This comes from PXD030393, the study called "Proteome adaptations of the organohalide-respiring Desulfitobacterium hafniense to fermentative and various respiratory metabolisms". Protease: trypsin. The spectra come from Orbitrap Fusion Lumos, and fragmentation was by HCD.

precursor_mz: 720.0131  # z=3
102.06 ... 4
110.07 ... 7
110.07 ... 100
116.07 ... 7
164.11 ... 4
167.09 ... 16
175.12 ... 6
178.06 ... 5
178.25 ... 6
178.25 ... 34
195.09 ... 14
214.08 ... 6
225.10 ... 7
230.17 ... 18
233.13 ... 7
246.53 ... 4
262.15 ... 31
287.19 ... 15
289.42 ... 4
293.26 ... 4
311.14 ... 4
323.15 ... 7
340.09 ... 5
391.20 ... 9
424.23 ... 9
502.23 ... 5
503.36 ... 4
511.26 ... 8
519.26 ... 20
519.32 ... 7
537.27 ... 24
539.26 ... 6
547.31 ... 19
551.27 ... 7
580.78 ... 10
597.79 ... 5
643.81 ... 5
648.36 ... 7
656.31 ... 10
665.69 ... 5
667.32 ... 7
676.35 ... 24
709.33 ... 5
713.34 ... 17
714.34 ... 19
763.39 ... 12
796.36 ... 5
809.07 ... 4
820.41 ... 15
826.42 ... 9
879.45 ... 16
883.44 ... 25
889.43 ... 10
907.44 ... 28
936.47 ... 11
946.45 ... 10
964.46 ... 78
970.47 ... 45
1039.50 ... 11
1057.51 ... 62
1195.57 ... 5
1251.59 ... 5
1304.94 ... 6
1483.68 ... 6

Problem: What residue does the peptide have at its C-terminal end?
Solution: That is arginine (R).

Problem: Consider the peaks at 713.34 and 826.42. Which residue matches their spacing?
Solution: A gap of 113.08 fits leucine or isoleucine (L/I), residue mass 113.08.

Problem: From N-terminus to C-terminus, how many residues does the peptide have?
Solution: Length: 19 residues.

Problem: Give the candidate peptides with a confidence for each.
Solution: [TMT6plex]-GPYESGSGHSSGLGHQESR
How sure: 0.99
Runners-up: none found

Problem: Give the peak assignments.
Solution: 175.12 [y1 +R] | 262.15 [y2 +S] | 391.20 [y3 +E] | 519.26 [y4 +Q] | 656.31 [y5 +H] | 713.34 [y6 +G] | 826.42 [y7 +L] | 883.44 [y8 +G] | 970.47 [y9 +S] | 1057.51 [y10 +S] | 597.79 [y11++ +H] | 1251.59 [y12 +G] | 287.19 [b1 +[TMT6plex]-G] | 547.31 [b3 +PY] | 676.35 [b4 +E] | 763.39 [b5 +S] | 820.41 [b6 +G] | 907.44 [b7 +S] | 964.46 [b8 +G] | 551.27 [b9++ +H] | 502.23 [y4-NH3] | 1039.50 [y10-H2O] | 889.43 [b7-H2O] | 946.45 [b8-H2O] | 519.32 [a3] | 648.36 [a4] | 879.45 [a7] | 936.47 [a8] | 714.34 [p-NH3+++] | 167.09 [internal-GH-CO] | 195.09 [internal-GH] | 225.10 [internal-HS] | 323.15 [internal-GHQ] | 102.06 [Imm-E] | 110.07 [Imm-H] | 230.17 [intact tag]

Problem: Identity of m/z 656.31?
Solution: The ion observed at m/z 656.31 is y5. It represents the last 5 residues (HQESR), charge 1+.

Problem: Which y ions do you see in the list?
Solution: y1, y2, y3, y4, y5, y6, y7, y8, y9, y10, y11 and y12.

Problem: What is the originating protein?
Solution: Hornerin (HRNR, Q86YZ3, Homo sapiens), residues 572 to 590.